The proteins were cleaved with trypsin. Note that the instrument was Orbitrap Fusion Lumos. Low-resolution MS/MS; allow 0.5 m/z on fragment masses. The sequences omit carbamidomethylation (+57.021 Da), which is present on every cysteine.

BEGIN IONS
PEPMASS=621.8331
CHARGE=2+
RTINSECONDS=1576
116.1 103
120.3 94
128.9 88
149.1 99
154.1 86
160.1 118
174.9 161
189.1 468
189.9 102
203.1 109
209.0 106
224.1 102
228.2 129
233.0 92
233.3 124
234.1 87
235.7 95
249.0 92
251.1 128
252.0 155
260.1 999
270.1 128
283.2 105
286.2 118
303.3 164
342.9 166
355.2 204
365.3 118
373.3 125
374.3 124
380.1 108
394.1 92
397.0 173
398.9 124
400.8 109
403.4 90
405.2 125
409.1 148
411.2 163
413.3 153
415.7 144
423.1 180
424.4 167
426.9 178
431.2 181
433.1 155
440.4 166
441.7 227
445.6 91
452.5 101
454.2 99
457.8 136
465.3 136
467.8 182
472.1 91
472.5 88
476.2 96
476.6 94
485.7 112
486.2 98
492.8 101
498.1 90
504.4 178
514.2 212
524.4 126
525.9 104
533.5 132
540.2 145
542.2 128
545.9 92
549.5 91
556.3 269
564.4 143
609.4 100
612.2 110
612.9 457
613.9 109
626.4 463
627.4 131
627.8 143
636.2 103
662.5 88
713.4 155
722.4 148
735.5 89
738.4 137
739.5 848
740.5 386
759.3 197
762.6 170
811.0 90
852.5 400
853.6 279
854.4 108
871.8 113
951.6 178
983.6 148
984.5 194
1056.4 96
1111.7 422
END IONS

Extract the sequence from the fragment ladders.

Charge 2+ and m/z 621.8331 put the neutral mass of the precursor at 1241.652 Da.

The y ladder begins at 19.018 (water plus a proton) and is read from the C-terminus:
y2 303.3: +284.3 = maybe F + H, or H + M(+15.99), or K/Q + R; order not shown
y3 440.4: +137.1 = H
y4 626.4: +186.0 = W
y5 739.5: +113.1 = L/I
y6 852.5: +113.0 = L/I
y7 983.6: +131.1 = M
y? 1111.7: +128.1 = maybe K/Q, or A + G; order not shown
Subtract the last y ion from the whole peptide (MH+): 131.0 = M

b series from the N-terminal end, starting value H+ (1.007):
b2 189.1: +188.1 = maybe G + M, or S + T; order not shown
b3 260.1: +71.0 = A
b5 504.4: +244.3 = maybe D + E, or F + P, or L/I + M, or M(+15.99) + P; order not shown

Joining the ladders at b 189.1 and y 1111.7: 57.1 = G

So far the sequence reads MGAMLLWH{284.3}, with masses in place of the unread parts. L stands for leucine or isoleucine, which have the same mass.

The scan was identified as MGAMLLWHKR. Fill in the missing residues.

The gap of 284.3 is KR, calculated 284.196.
The peptide's calculated mass is 1241.653 Da.

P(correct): 99%
Peak annotations:
y_2 +KR 303.3
y_3 +H 440.4
y_4 +W 626.4
y_5 +L 739.5
y_6 +L 852.5
y_7 +M 983.6
y_9 +GA 1111.7
b_2 +MG 189.1
b_3 +A 260.1
b_5 +ML 504.4
b_4-H2O 373.3
b_5-H2O 486.2
precursor-H2O++ 612.9
y_4 isotope 627.4
y_5 isotope 740.5
y_6 isotope 853.6